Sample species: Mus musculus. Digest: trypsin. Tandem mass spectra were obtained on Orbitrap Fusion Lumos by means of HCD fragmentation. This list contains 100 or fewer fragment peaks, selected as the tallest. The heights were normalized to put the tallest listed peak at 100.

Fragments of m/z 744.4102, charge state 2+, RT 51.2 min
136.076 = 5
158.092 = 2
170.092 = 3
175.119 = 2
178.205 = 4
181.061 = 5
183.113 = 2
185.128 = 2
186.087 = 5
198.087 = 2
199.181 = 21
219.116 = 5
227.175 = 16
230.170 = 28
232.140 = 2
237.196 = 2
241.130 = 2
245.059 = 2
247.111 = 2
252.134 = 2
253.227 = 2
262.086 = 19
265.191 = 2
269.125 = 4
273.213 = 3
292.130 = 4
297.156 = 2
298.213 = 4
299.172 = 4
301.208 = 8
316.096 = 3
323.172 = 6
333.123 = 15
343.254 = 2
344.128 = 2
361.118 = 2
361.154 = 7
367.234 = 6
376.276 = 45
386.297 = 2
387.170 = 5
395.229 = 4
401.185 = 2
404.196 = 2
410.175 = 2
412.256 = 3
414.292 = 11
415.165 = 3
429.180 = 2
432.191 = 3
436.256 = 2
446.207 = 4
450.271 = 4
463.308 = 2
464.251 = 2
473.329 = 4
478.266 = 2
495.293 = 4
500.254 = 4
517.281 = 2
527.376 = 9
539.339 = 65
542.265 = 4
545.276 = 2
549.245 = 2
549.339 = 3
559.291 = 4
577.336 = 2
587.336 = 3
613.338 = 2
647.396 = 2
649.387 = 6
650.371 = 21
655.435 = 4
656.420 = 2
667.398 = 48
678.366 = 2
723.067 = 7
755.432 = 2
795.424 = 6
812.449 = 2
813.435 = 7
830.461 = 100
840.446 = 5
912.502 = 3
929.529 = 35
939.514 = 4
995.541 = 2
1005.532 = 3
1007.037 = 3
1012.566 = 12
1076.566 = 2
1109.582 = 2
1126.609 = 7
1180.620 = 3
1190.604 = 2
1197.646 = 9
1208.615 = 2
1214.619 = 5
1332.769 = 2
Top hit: LLANM[Oxidation]VYQYK[TMT6plex]
How sure: firm
Elemental formula: C66[13C]4H111N14[15N]O18S; Bond coverage: 8 of 9; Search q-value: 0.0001; Protein match: Proteasome subunit beta type-5 (Psmb5, O55234); Position in protein: 141-150; Organism: Mus musculus; Measured neutral mass: 1486.806 Da
Explained peaks:
mz,ion
136.076,Imm-Y
158.092,internal AN-CO
185.128,internal LA
186.087,internal AN
199.181,a2
219.116,internal M[Oxidation]V-CO
227.175,b2
230.170,intact tag
247.111,internal M[Oxidation]V
262.086,internal NM[Oxidation]
292.130,internal YQ
298.213,b3
299.172,internal LAN
333.123,internal ANM[Oxidation]
361.154,internal NM[Oxidation]V
376.276,y1
395.229,b4-NH3
410.175,internal M[Oxidation]VY
412.256,b4
432.191,internal ANM[Oxidation]V
446.207,internal LANM[Oxidation]
495.293,b5-CH4SO
539.339,y2
542.265,b5-NH3
559.291,b5
649.387,y3-H2O
650.371,y3-NH3
667.398,y3
812.449,y4-H2O
813.435,y4-NH3
830.461,y4
912.502,y5-NH3
929.529,y5
1012.566,y6-CH4SO
1076.566,y6
1126.609,y7-CH4SO
1190.604,y7
1197.646,y8-CH4SO